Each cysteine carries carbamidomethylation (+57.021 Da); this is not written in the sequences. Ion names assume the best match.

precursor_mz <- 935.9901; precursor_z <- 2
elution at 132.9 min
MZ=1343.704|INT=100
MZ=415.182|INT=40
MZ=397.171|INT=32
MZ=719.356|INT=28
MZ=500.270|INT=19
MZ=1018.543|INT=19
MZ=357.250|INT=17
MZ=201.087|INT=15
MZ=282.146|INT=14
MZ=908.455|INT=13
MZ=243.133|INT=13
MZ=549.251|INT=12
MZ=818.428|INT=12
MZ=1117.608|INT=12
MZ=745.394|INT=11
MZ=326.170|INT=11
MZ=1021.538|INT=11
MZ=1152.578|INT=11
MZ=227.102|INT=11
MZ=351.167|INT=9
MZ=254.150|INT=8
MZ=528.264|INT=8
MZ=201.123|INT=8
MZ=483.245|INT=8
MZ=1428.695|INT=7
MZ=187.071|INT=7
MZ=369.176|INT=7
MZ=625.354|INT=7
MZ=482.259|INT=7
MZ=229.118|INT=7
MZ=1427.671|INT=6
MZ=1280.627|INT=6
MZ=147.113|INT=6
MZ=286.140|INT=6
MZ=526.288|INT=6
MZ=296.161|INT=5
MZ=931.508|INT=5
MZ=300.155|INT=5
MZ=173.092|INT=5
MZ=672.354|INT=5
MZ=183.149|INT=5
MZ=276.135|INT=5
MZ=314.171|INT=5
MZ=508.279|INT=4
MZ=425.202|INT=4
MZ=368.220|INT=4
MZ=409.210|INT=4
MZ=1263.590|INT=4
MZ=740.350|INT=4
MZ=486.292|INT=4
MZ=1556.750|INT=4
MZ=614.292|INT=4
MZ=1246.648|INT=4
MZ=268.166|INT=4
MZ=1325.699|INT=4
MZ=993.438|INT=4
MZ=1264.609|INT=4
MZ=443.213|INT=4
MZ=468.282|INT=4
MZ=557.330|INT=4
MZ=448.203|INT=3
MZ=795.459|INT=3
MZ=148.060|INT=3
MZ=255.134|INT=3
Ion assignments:
  147.113 y1
  448.203 y4
  549.251 y5
  719.356 y7
  818.428 y8
  931.508 y9
  1018.543 y10
  1117.608 y11
  1246.648 y12
  1343.704 y13
  672.354 y13²⁺
  187.071 b2
  300.155 b3
  415.182 b4
  528.264 b5
  1325.699 y13-H2O
  282.146 b3-H2O
  397.171 b4-H2O
  500.270 a5
  201.123 int(SL)
  227.102 int(PE)
  229.118 int(LD)
  286.140 int(GLD)
  326.170 int(DIP)
  526.288 int(PEVSL)
  625.354 int(PEVSLV)
Sequences that fit: {"EGLDIPEVSLVGITDADK": "99%"}
PTMs: none | Formula: C81H135N19O31 | Calculated mass: 1869.9571 Da | Precursor error: +4.5 ppm | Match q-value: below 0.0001 | Protein: UvrABC system protein B (uvrB, A0A150WD95) | Residues: 512-529 | Taxon: Bdellovibrio bacteriovorus | Order taken from the database: E1-G2, G12-I13, D15-D17

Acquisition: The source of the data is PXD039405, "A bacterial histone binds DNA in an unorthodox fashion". Experimental condition: organism: Bdellovibrio bacteriovorus; material: cells; extract: whole cell extract; method: Q Exactive, HCD, 120 min gradient. Proteolysis was carried out with trypsin. The experiment used HCD for fragmentation.